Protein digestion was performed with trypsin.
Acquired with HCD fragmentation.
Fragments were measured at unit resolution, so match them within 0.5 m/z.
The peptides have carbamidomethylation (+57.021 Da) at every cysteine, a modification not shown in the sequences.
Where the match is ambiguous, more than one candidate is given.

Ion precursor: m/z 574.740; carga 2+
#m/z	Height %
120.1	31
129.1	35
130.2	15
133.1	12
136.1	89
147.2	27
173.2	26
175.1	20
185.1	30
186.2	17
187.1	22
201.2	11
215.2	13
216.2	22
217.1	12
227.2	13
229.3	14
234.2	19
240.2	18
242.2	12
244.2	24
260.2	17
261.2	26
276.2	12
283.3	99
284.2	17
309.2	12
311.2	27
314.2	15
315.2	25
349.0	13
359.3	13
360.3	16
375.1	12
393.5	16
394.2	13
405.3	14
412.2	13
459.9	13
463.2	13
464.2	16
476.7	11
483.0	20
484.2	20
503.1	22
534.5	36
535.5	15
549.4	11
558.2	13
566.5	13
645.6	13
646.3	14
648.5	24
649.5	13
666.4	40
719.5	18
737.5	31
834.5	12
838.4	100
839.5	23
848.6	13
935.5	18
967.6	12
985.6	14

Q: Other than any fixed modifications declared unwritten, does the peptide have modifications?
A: Negative.

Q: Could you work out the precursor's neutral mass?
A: 1147.465 Da. Working: subtract the proton mass 1.00728 from the m/z, then multiply by 2.

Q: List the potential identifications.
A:
1. YFTASDDDSK 99%

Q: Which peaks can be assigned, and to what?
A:
| m/z | ion |
|---|---|
| 838.4 | y8 |
| 283.3 | a2 |
| 666.4 | y6 |
| 129.1 | y1-18 |
| 737.5 | y7 |
| 120.1 | immonium F |
| 311.2 | b2 |
| 147.2 | y1 |
| 839.5 | y8 isotope |
| 216.2 | y2-18 |
| 234.2 | y2 |
| 464.2 | y4 |
| 985.6 | y9 |
| 412.2 | b3 |
| 394.2 | b3-18 |

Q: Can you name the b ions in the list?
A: b2 and b3.

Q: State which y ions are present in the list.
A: y1, y2, y4, y6, y7, y8 and y9.

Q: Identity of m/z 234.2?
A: You are looking at y2 at m/z 234.2, which corresponds to the last 2 residues (SK), charge 1+.